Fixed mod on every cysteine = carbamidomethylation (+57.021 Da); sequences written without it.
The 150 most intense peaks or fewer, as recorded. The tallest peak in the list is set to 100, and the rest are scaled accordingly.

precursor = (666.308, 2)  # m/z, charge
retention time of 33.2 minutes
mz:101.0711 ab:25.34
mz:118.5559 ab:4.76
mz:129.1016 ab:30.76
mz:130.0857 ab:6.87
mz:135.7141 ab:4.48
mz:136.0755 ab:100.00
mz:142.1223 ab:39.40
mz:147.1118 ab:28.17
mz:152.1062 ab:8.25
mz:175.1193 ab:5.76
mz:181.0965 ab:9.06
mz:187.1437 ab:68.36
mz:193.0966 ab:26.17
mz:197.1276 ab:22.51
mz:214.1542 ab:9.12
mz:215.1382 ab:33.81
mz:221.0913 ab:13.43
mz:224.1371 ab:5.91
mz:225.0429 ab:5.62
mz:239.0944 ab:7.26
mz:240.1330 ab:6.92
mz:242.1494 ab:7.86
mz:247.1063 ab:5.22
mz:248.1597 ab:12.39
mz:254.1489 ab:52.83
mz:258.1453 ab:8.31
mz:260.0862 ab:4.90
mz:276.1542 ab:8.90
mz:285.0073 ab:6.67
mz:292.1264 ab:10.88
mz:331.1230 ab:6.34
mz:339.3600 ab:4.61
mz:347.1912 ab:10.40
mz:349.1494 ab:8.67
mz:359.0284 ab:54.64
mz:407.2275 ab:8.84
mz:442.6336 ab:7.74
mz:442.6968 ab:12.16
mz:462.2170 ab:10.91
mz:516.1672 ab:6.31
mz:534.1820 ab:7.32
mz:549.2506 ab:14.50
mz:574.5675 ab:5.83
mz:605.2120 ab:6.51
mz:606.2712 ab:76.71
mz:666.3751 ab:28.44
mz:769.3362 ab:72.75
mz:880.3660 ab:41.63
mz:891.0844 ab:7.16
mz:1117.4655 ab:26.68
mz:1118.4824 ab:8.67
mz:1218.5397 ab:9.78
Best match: ITGYQYGSDAEK
ID confidence: 0.99
Mods: none; Chemical formula: C58H86N14O22; Monoisotopic mass: 1330.6041 Da; Matched intensity: 70%; Backbone bonds with an ion: 8 of 11; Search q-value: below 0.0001; Source protein: Alanine--tRNA ligase (alaS, A0AA87NP49); Position in protein: 265-276
Marked peaks: imm Q = 101.0711; y1-H2O = 129.1016; y1-NH3 = 130.0857; imm Y = 136.0755; y1 = 147.1118; a2 = 187.1437; int GY-CO = 193.0966; b2-H2O = 197.1276; b2 = 215.1382; int GY = 221.0913; b3-H2O = 254.1489; y2-H2O = 258.1453; int GSD = 260.0862; y2 = 276.1542; int YQ = 292.1264; int GSDA = 331.1230; y3 = 347.1912; int GYQ = 349.1494; y4 = 462.2170; y5 = 549.2506; y6 = 606.2712; y7 = 769.3362; y8-NH3 = 880.3660; y10 = 1117.4655

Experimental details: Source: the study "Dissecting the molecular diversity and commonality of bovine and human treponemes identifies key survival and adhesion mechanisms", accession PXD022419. Recorded for this sample: material: cell pellet. Proteolysis: trypsin. The instrument used was Q Exactive.